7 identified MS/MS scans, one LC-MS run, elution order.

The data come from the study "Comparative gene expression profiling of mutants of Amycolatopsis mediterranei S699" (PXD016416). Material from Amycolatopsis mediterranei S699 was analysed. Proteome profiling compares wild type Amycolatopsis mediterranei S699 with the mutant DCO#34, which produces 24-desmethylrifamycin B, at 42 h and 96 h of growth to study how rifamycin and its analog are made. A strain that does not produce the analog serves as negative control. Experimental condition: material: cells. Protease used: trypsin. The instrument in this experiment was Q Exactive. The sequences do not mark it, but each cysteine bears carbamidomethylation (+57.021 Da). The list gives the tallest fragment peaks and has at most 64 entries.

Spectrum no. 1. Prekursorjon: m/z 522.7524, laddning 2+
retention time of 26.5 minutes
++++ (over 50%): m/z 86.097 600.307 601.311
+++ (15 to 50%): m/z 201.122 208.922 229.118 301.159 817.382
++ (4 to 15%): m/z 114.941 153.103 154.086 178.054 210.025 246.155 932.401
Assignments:
ion	m/z
y6	600.31
imm. L/I	86.10
b2	229.12
a2	201.12
y2	246.16
Assignment: LDTDPAGEAR (prob. 90%)

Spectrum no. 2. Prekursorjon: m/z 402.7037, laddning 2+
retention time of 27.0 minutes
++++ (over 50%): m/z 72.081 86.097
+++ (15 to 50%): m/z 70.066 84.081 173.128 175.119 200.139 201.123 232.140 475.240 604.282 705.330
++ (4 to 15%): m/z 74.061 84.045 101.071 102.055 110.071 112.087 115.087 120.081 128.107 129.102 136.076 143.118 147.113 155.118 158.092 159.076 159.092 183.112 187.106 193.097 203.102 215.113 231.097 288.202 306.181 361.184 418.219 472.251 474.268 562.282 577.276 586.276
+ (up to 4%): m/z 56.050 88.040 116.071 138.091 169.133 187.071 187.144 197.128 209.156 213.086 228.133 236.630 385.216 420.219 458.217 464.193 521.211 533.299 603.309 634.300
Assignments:
ion	m/z
imm. V	72.08
y5	604.28
y4	475.24
y1	175.12
a2	173.13
y6	705.33
y2	232.14
b2	201.12
b2-H2O	183.11
imm. T	74.06
imm. E	102.06
int TE-CO	203.10
y5-H2O	586.28
y2-NH3	215.11
y1-NH3	158.09
imm. E-H2O	84.05
int EG-CO	159.08
int TE	231.10
imm. W	159.09
imm. R-NH3	112.09
y3	418.22
int EG	187.07
int TE-H2O	213.09
y4-NH3	458.22
Assignment: VTEGWGR (prob. 99%)

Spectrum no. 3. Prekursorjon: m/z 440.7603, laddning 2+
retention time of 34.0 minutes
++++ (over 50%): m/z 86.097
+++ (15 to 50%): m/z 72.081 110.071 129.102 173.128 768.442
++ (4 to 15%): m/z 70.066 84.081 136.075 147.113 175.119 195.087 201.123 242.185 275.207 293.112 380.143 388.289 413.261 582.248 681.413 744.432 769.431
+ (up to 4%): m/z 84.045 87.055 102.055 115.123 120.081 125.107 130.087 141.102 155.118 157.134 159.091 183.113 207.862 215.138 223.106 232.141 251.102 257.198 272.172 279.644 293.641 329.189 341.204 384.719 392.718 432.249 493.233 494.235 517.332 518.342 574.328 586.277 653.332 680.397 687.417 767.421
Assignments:
ion	m/z
imm. L/I	86.10
y1-H2O	129.10
a2	173.13
imm. Y	136.08
b2	201.12
y2	275.21
y1	147.11
int SYE	380.14
imm. K-NH3	84.08
int IK	242.19
y3	388.29
int YE	293.11
y5	680.40
y1-NH3	130.09
int SY	251.10
int SY-CO	223.11
y6	767.42
y4	517.33
imm. E	102.06
parent-NH3^2	432.25
b4	493.23
b2-H2O	183.11
y2-H2O	257.20
imm. E-H2O	84.05
Assignment: LSYEIKK (prob. 99%)

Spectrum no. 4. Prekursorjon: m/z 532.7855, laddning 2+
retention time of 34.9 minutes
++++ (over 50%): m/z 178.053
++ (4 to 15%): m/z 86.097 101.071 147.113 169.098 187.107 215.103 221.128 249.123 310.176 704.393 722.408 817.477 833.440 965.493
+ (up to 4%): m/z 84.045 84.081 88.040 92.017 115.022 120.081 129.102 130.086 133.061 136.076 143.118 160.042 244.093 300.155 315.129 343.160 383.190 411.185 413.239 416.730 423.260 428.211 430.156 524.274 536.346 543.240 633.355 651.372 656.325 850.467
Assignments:
ion	m/z
y2	310.18
imm. L/I	86.10
a2	187.11
y8	965.49
imm. Q	101.07
y6	722.41
b2	215.10
y6-H2O	704.39
y7-NH3	833.44
y1	147.11
y7	850.47
y3	423.26
y4	536.35
imm. Q-NH3	84.05
y5	651.37
y7-H2O^2	416.73
y1-H2O	129.10
int ADL	300.16
y5-H2O	633.36
y1-NH3	130.09
int DQAD	430.16
int DQA	315.13
imm. K-NH3	84.08
int QADL	428.21
imm. Y	136.08
int ADLI	413.24
b3	343.16
parent-NH3^2	524.27
imm. D	88.04
Assignment: VDQADLIYK (prob. 99%)

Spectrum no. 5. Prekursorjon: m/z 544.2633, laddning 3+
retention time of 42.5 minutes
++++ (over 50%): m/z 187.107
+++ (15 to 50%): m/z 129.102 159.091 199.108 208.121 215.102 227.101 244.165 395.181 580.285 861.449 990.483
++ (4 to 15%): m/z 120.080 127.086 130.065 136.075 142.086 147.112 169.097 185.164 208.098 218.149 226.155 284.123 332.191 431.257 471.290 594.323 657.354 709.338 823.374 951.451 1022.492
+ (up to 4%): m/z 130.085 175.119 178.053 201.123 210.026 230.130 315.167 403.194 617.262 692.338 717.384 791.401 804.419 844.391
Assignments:
ion	m/z
a2	187.11
y10^2	580.29
y1-H2O	129.10
b2	215.10
imm. W	159.09
int AWH	395.18
imm. Y	136.08
y9	1022.49
y4	431.26
y8	951.45
y3	332.19
y1	147.11
y5	594.32
y2	218.15
y3-NH3	315.17
y2-NH3	201.12
y1-NH3	130.09
Assignment: DVAWHAGNWYVNAK (prob. 99%)

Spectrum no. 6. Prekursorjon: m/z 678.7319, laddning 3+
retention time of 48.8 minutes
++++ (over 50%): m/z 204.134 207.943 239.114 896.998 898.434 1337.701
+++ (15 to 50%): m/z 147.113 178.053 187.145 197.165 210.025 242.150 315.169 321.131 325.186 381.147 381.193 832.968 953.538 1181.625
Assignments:
ion	m/z
y2	204.13
y17^2	897.00
y12	1337.70
y15^2	832.97
y10	1181.63
y18^2	953.54
y1	147.11
int LGA	242.15
Assignment: KLGALTIGVVTRPFTFEGK (prob. 90%)

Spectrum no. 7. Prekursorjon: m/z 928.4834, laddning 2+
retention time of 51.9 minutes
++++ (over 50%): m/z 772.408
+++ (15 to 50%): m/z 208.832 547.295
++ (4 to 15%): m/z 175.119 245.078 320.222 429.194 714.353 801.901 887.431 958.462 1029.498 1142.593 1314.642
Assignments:
ion	m/z
y8	772.41
y5	547.30
y11	1029.50
y10	958.46
y9	887.43
y12	1142.59
b4	429.19
b7	714.35
y1	175.12
Assignment: AIDELTALAADPGAPFAGR (prob. 90%)